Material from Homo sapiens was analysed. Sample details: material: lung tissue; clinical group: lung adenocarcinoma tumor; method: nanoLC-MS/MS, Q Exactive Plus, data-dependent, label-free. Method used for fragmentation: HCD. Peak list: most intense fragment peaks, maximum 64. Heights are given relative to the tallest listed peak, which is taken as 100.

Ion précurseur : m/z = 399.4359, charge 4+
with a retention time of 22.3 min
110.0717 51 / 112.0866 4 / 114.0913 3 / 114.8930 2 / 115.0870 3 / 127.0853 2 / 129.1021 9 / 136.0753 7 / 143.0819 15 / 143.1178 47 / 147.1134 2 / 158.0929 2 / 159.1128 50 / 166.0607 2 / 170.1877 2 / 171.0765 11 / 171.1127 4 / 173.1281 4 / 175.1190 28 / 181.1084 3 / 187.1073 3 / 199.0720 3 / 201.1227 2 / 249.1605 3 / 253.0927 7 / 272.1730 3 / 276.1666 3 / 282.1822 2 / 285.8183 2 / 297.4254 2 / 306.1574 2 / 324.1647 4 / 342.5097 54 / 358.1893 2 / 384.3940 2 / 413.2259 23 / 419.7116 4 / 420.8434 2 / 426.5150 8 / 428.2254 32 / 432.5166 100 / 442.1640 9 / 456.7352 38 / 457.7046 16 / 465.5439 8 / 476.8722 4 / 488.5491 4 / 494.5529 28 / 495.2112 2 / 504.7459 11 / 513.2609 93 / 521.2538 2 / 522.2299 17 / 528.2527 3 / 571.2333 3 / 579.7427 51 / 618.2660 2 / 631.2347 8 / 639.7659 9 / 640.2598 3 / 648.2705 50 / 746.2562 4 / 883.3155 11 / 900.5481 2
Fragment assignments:
| m/z | ion |
|---|---|
| 110.0717 | imm(H) |
| 112.0866 | imm(R-NH3) |
| 158.0929 | y1-NH3 |
| 159.1128 | internal SV-CO |
| 173.1281 | a2 |
| 175.1190 | y1 |
| 187.1073 | internal SV |
| 201.1227 | b2 |
| 253.0927 | internal HD |
| 276.1666 | y2 |
| 282.1822 | b3-H2O |
| 306.1574 | internal SVH-H2O |
| 324.1647 | internal SVH |
| 413.2259 | y3 |
| 432.5166 | y10^3 |
| 457.7046 | y7^2 |
| 465.5439 | y11^3 |
| 494.5529 | y12^3 |
| 522.2299 | y8^2 |
| 528.2527 | y4 |
| 571.2333 | y9-NH3^2 |
| 579.7427 | y9^2 |
| 648.2705 | y10^2 |
Proposed peptide: LSVHDEDRDDHTR [almost certain, 99%]
Modified residues: none; Calculated monoisotopic mass: 1593.7132 Da; Precursor error: +0.8 ppm; Intensity explained: 52%; Cleavages seen: 10 of 12; Taxon: Homo sapiens; Precursor neutral mass: 1593.714 Da; Stretches of unproven order: D7-D9